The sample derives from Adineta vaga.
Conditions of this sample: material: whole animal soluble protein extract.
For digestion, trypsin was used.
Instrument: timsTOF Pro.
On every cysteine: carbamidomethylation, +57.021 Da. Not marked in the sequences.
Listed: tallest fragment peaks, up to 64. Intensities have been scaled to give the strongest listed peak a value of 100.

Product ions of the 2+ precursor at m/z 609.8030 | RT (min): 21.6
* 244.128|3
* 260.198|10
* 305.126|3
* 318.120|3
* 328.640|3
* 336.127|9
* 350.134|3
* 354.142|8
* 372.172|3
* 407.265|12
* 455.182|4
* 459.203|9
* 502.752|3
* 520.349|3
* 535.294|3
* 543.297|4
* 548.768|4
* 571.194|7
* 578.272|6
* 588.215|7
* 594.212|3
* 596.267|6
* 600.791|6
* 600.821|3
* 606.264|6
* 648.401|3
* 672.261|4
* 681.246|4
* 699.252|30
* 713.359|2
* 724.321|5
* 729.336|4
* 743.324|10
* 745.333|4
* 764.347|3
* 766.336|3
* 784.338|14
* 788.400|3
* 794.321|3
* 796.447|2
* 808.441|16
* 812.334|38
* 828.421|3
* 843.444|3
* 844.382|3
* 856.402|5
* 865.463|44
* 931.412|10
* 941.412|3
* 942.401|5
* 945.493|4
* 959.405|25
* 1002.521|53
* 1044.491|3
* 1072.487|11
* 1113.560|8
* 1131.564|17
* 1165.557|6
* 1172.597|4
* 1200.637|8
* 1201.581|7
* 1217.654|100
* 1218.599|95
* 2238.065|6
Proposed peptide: SEHGCQLFIK - 99%
Mods: only the fixed ones; Chemical formula: C53H83N15O16S; Share of listed intensity explained: 63%; Bond coverage: 9 of 9; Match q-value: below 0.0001; Measured neutral mass: 1217.591 Da
Annotated peaks:
precursor: 1218.60
y8: 1002.52
y7: 865.46
b7: 812.33
b6: 699.25
b8: 959.41
y9: 1131.56
y6: 808.44
a7: 784.34
y3: 407.27
b9: 1072.49
y2: 260.20
a8: 931.41
b3-18: 336.13
int GCQL: 459.20
y9-18: 1113.56
b3: 354.14
b5: 571.19
precursor-18^2: 600.79
b6-18: 681.25
b7-18: 794.32
a9: 1044.49
b6^2: 350.13
y4: 520.35